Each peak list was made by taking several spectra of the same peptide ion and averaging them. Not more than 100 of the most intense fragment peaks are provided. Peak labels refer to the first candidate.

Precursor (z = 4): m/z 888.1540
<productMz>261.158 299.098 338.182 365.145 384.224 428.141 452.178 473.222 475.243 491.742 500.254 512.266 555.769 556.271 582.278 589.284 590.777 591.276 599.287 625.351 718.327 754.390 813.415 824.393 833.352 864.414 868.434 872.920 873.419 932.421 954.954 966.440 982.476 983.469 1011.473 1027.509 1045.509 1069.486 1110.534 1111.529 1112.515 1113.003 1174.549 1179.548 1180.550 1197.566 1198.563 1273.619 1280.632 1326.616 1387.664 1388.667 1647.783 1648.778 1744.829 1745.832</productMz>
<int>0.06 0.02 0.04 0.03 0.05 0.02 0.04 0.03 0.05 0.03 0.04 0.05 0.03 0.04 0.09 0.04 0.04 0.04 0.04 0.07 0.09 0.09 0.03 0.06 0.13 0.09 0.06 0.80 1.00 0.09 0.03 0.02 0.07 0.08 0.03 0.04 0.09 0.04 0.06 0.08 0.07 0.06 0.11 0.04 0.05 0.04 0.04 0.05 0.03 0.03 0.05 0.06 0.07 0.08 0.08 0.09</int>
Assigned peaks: 261.158 [b2], 338.182 [y2], 475.243 [y3], 491.742 [b8²⁺], 512.266 [b4], 555.769 [b9²⁺], 556.271 [b9²⁺ isotope], 589.284 [y4], 590.777 [b10-NH3²⁺], 591.276 [b10-NH3²⁺ isotope], 599.287 [b10²⁺], 625.351 [b5], 718.327 [y5], 754.390 [b6], 833.352 [y6], 864.414 [y14-H2O²⁺], 868.434 [b7], 873.419 [y14²⁺], 932.421 [y7], 954.954 [y15²⁺], 982.476 [b8], 983.469 [y16²⁺], 1027.509 [y8-H2O], 1045.509 [y8], 1069.486 [y18²⁺], 1110.534 [b9], 1111.529 [b9 isotope], 1112.515 [b9 2nd isotope], 1113.003 [y19²⁺], 1174.549 [y9], 1179.548 [b10-H2O], 1180.550 [b10-NH3], 1197.566 [b10], 1198.563 [b10 isotope], 1273.619 [y10], 1388.667 [y11], 1648.778 [y13], 1745.832 [y14]
Possible sequences:
#1 LFNHLENNQSQSN[Deamidated]GGYPPYN[Deamidated]VELVDENHYR 55%
#2 LFNHLENN[Deamidated]QSQSN[Deamidated]GGYPPYNVELVDENHYR 40%

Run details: Species: Escherichia coli. The fragments were produced by HCD.